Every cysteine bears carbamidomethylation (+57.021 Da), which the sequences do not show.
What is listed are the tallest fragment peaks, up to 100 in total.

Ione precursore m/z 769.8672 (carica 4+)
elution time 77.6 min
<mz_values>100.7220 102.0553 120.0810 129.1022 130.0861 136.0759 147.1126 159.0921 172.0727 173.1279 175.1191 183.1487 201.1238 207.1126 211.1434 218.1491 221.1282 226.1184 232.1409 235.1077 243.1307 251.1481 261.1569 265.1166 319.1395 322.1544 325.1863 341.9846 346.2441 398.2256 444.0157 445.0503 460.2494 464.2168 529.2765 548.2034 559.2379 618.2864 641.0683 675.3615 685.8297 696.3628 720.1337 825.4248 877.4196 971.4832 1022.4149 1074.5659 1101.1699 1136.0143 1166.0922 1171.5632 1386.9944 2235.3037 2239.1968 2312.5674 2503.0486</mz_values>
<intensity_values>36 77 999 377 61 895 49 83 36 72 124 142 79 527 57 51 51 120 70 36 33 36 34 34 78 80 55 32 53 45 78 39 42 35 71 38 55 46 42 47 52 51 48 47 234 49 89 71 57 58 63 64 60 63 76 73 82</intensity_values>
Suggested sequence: AYEDDAKNDLPLNGFIEFFSDAEEKAK
Confidence in the match: very likely
Next best: -
Mods: none
Theoretical neutral mass: 3075.4349 Da
Precursor error: +1.5 ppm
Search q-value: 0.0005
Source protein: Glutamyl-tRNA(Gln) amidotransferase subunit A (gatA, A0A0B7GXQ5)
Residues: 32-58
Order taken from the database: A1-Y2, E3-D9, P11-E17, S20-D21, A22-E24
Matched peaks: y1 = 147.1126 | y2 = 218.1491 | y3 = 346.2441 | y6 = 675.3615 | y8 = 877.4196 | y10 = 1171.5632 | y17²⁺ = 971.4832 | b2 = 235.1077 | b9 = 1022.4149 | y1-H2O = 129.1022 | y1-NH3 = 130.0861 | y2-NH3 = 201.1238 | b10-H2O²⁺ = 559.2379 | a2 = 207.1126 | internal-NG = 172.0727 | internal-LP-CO = 183.1487 | internal-LP = 211.1434 | internal-FI = 261.1569 | internal-NGF = 319.1395 | internal-PLN = 325.1863 | internal-PLNGF = 529.2765 | Imm-E = 102.0553 | Imm-F = 120.0810 | Imm-Y = 136.0759

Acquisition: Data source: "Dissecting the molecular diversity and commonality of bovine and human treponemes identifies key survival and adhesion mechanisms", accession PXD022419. Sample conditions: material: cell pellet. Proteins were cut into peptides with trypsin. Instrument | Q Exactive.